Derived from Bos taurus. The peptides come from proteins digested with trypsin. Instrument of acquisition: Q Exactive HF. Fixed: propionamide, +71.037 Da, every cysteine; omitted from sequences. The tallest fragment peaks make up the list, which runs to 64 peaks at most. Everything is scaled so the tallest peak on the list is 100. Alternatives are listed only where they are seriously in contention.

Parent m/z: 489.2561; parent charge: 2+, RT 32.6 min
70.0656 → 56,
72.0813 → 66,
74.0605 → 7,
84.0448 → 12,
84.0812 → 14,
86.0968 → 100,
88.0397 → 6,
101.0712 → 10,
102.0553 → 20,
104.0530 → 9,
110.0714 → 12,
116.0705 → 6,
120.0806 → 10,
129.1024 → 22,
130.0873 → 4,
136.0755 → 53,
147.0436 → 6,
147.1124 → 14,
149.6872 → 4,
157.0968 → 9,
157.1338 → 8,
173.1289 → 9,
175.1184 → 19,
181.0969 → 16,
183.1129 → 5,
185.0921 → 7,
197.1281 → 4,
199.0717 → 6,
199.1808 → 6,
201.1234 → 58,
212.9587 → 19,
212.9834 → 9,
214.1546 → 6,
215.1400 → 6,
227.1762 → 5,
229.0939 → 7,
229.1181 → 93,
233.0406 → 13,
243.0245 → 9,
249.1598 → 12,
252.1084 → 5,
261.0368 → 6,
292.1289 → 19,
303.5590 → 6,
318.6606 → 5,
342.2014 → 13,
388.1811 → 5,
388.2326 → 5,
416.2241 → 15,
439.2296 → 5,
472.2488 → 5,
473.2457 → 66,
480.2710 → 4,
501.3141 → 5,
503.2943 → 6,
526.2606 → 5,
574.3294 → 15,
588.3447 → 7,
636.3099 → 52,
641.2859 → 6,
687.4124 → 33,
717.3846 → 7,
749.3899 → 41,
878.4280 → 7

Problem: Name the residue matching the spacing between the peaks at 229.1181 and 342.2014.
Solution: The gap is 113.0833, which matches leucine or isoleucine (L/I), residue mass 113.0841.

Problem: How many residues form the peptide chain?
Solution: The peptide is 9 residues long.

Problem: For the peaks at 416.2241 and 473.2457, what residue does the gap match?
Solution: Measured gap 57.0216 versus residue mass 57.0215: a match to glycine (G).

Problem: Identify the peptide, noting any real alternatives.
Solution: VELYGPSGR
Confidence in the match: confident, 99%

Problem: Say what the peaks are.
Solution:
m/z 70.0656: Imm-P
m/z 72.0813: Imm-V
m/z 84.0448: Imm-E-H2O
m/z 86.0968: Imm-L/I
m/z 102.0553: Imm-E
m/z 136.0755: Imm-Y
m/z 157.0968: PS-CO internal
m/z 175.1184: y1
m/z 185.0921: PS internal
m/z 201.1234: a2
m/z 229.1181: b2
m/z 318.6606: y6++
m/z 342.2014: b3
m/z 416.2241: y4
m/z 473.2457: y5
m/z 636.3099: y6
m/z 749.3899: y7
m/z 878.4280: y8

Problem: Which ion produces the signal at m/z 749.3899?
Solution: Assignment for m/z 749.3899: y7, i.e. the last 7 residues (LYGPSGR), charge 1+.